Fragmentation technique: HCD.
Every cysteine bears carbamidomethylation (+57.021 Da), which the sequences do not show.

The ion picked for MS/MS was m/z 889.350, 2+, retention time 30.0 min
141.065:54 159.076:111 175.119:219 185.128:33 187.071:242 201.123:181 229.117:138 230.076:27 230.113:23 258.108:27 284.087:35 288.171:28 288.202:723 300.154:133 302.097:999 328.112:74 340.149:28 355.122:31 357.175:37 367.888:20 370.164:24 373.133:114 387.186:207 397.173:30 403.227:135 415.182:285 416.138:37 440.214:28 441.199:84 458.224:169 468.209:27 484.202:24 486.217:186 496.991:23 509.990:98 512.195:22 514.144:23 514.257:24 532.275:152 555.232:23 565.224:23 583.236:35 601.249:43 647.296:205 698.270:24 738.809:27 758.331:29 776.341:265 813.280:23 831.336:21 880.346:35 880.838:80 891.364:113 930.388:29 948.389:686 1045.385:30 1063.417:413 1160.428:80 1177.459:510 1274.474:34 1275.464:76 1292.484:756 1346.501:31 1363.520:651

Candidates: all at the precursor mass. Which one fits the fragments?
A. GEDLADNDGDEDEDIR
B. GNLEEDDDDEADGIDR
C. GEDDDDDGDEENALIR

Answer A: GEDLADNDGDEDEDIR. Count the b and y ions that match: 18 for A, 2 for B and 5 for C.

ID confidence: almost certain
Annotation:
175.119  y1
288.202  y2
403.227  y3
532.275  y4
647.296  y5
776.341  y6
891.364  y7
948.389  y8
1063.417  y9
1177.459  y10
1292.484  y11
1363.520  y12
738.809  y13++
187.071  b2
302.097  b3
415.182  b4
486.217  b5
601.249  b6
514.257  y4-H2O
758.331  y6-H2O
1160.428  y10-NH3
1274.474  y11-H2O
1275.464  y11-NH3
1346.501  y12-NH3
284.087  b3-H2O
397.173  b4-H2O
468.209  b5-H2O
583.236  b6-H2O
813.280  b8-NH3
159.076  a2
387.186  a4
458.224  a5
880.346  prec-H2O++
880.838  prec-NH3++
185.128  int(LA)
201.123  int(DL-CO)
229.117  int(DL)
230.076  int(DN)
300.154  int(DLA)
416.138  int(ADND)